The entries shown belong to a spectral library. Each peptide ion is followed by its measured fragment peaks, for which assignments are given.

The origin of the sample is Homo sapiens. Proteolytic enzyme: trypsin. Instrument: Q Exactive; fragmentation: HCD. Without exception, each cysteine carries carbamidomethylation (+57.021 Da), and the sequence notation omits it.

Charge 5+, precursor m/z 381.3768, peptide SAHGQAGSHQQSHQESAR
  175.119;35 y1
  181.108;33 int AH-CO
  192.077;38
  209.103;96 int AH
  225.098;23 int SH
  254.119;24
  278.125;30 b3-H2O
  286.642;43 y5-H2O++
  296.134;25 b3
  333.187;74 y3
  364.177;24 y6++
  370.183;29
  403.189;58 y10+++
  432.199;22 y11+++
  432.695;37
  432.945;30
  436.951;31
  437.200;23
  445.534;25
  446.201;28
  450.454;20
  450.704;21
  451.207;71 y12+++
  454.708;28
  454.961;22
  462.230;90 y4
  463.209;38
  474.886;37 y13+++
  481.215;34 b5
  511.897;42
  519.228;24
  524.900;28
  526.747;41 y9-H2O++
  527.241;65 y9-NH3++
  530.905;37
  573.263;25 y5-NH3
  590.288;100 y5
  604.280;27 y10++
  711.825;26 y13++
  814.378;22 y7
Estimated probability: 99%

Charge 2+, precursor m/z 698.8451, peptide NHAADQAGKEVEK
  110.071;13 imm. H
  129.102;13 y1-H2O
  147.112;12 y1
  224.113;9 a2
  235.082;41 b2-NH3
  252.108;100 b2
  258.144;12 y2-H2O
  276.155;13 y2
  305.135;7 b3-H2O
  306.118;11 b3-NH3
  323.145;38 b3
  375.223;10 y3
  377.155;5 b4-NH3
  394.182;11 b4
  492.181;5 b5-NH3
  504.265;7 y4
  509.209;11 b5
  511.736;6 b10++
  637.267;6 b6
  641.820;19 y12++
  646.813;9
  672.809;11
  681.324;15
  681.820;16
  689.380;11 y6
  689.838;8 precursor-H2O++
  690.328;42 precursor-NH3++
  708.301;7 b7
  760.416;10 y7
  765.325;5 b8
  870.441;6
  871.448;11 y8-NH3
  888.478;10 y8
  893.418;5 b9
  1003.503;16 y9
  1004.476;8
  1074.539;41 y10
  1121.530;7 b11
  1145.576;56 y11
  1250.574;5 b12
Estimated probability: 99%